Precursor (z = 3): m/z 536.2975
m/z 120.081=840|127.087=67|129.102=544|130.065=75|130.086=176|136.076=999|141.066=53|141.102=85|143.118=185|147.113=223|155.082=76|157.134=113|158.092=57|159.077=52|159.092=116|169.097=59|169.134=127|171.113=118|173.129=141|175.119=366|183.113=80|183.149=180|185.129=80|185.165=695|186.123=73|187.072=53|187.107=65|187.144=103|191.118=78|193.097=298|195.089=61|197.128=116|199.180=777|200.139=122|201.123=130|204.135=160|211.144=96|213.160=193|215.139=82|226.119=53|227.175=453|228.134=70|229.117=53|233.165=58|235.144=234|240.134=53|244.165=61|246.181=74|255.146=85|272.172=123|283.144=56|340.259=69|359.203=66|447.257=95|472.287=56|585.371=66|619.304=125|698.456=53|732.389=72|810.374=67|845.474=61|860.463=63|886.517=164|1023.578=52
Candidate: VLGGEGAHGMLILSPR (prob. 99%)
Mods: none | Calculated mass: 1605.8661 Da | Mass error: +2.8 ppm | Explained intensity: 20% | Bonds covered: 9 of 15 | Measured neutral mass: 1605.871 Da
Fragment ions:
- 158.092: y1-NH3
- 175.119: y1
- 185.165: a2
- 213.160: b2
- 228.134: y4-NH3 2+
- 255.146: y2-NH3
- 272.172: y2
- 359.203: y3
- 472.287: y4
- 585.371: y5
- 698.456: y6
- 886.517: y8
- 1023.578: y9

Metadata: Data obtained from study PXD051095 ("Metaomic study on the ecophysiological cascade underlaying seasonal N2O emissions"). Sample conditions: organism: wastewater treatment plant microbial community; extract: total protein, tryptic peptides. The proteins underwent trypsin digestion. Fragmentation was carried out by HCD, with Q Exactive Plus as the instrument.